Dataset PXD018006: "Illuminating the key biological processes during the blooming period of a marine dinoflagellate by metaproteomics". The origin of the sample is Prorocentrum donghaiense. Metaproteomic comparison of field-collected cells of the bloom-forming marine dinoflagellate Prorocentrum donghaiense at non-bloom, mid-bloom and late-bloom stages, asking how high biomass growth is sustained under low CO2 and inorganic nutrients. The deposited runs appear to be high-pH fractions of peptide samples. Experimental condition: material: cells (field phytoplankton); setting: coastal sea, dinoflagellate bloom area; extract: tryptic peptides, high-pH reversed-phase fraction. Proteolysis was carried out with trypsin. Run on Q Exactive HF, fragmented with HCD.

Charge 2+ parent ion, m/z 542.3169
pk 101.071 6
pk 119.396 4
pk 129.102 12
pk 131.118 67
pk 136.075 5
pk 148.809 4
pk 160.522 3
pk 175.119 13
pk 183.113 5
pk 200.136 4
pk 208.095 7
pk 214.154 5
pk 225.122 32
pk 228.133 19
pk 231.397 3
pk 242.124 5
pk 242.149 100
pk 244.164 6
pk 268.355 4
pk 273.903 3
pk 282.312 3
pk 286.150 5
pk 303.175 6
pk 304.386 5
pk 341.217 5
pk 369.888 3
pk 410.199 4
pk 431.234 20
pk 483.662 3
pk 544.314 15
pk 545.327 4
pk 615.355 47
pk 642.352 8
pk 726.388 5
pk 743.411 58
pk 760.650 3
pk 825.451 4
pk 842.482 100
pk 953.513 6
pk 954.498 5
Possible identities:
1. LQVQALQQR | 0.99
PTMs: none | Elemental formula: C46H82N16O14 | Calculated monoisotopic mass: 1082.6196 Da | Precursor mass error: -0.4 ppm | Intensity explained: 72% | Precursor neutral mass: 1082.619 Da
Annotated peaks:
175.12,y1
303.18,y2
431.23,y3
544.31,y4
615.36,y5
743.41,y6
842.48,y7
242.15,b2
341.22,b3
286.15,y2-17
726.39,y6-17
825.45,y7-17
953.51,y8-17
225.12,b2-17
214.15,a2
228.13,int(QV)
101.07,Q immonium